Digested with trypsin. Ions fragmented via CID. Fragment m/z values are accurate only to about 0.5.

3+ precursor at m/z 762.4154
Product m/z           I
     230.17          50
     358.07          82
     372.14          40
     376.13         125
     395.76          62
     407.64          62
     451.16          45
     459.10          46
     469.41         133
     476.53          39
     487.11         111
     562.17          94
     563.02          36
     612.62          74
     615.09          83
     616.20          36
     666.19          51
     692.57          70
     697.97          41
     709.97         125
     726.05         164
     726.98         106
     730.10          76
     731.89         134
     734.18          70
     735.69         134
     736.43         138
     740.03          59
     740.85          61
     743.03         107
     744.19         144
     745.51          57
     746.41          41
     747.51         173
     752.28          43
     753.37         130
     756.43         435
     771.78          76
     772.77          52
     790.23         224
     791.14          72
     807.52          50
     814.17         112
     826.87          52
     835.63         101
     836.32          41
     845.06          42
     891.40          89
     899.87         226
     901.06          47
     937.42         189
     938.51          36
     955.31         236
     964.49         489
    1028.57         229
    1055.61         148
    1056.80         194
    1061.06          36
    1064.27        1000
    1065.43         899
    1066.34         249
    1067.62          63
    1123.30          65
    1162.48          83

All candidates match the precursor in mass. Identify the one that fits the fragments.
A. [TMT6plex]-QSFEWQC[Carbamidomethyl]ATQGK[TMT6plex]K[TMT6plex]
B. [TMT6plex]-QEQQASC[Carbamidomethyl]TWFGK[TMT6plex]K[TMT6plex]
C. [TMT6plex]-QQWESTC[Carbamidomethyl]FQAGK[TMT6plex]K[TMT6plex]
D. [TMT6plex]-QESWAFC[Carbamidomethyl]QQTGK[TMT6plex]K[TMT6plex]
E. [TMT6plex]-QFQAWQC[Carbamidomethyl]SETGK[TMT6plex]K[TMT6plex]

B, sequence [TMT6plex]-QEQQASC[Carbamidomethyl]TWFGK[TMT6plex]K[TMT6plex]. How many b and y ions match? 6 for A, 23 for B, 8 for C, 9 for D and 10 for E.

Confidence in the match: 0.99
Interpreted peaks:
y12^2+: 964.49
parent-18^3+: 756.43
b12^2+ or y12-18^2+: 955.31
y11^2+: 899.87
y3: 790.23
y4: 937.42
b4-17: 726.05
y8^2+: 736.43
y4^2+: 469.41
y1: 376.13
b5: 814.17
b2: 487.11
b4: 743.03
y10^2+: 835.63
y5^2+: 562.17
b8: 1162.48
b3: 615.09
b1: 358.07
y9^2+: 771.78
y6^2+: 612.62
y3 isotope: 791.14
y3^2+: 395.76
a2: 459.10
b6^2+: 451.16
y4 isotope: 938.51
b3 isotope: 616.20